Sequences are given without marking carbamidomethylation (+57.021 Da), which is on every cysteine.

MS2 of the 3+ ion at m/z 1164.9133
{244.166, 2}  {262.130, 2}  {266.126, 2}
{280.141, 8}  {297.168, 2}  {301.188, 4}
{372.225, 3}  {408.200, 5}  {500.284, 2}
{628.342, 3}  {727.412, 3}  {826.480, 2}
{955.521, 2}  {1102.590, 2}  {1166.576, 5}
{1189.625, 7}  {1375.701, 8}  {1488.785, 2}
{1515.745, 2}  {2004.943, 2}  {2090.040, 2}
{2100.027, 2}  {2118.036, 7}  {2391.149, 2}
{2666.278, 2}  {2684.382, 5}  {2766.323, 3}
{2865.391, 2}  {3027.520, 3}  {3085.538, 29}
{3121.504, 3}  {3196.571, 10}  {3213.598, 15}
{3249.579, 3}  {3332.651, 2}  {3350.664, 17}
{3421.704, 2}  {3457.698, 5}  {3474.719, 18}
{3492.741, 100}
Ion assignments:
- 244.166: y2
- 262.130: b3-H2O
- 266.126: internal-HQ
- 280.141: b3
- 301.188: y3
- 372.225: y4
- 408.200: b4
- 500.284: y5
- 628.342: y6
- 727.412: y7
- 826.480: y8
- 955.521: y9
- 1102.590: y10
- 1189.625: y11
- 1375.701: y12
- 1488.785: y13
- 2004.943: b22
- 2090.040: a23
- 2100.027: b23-H2O
- 2118.036: b23
- 2391.149: b25
- 2684.382: y26
- 2766.323: b28
- 2865.391: b29
- 3085.538: y31
- 3121.504: b31
- 3196.571: y32-NH3
- 3213.598: y32
- 3249.579: b33
- 3332.651: y33-H2O
- 3350.664: y33
- 3421.704: y34
- 3492.741: p
Candidate peptides:
1. AAHQGGGTEGGERPKPAASGSTLWSFEVVQQAGPK: 99%
Molecular formula: C151H234N46O50 | Calculated monoisotopic mass: 3491.7182 Da | Precursor mass error: -0.0 ppm | From protein: Heme-degrading monooxygenase HmoB (mhuD, A0ABY3Z7I6) | Precursor neutral mass: 3491.718 Da | Residues the ladder does not order: G5-E9, G10-T22, P34-K35

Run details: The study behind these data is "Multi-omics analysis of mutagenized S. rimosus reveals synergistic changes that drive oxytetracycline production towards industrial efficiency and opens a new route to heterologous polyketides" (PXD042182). Origin (species): Streptomyces rimosus subsp. rimosus. Conditions of this sample: material: cells. Proteins were proteolysed with trypsin. Acquired on Q Exactive HF. Fragments with a clear isotope pattern were recalculated as singly charged ions.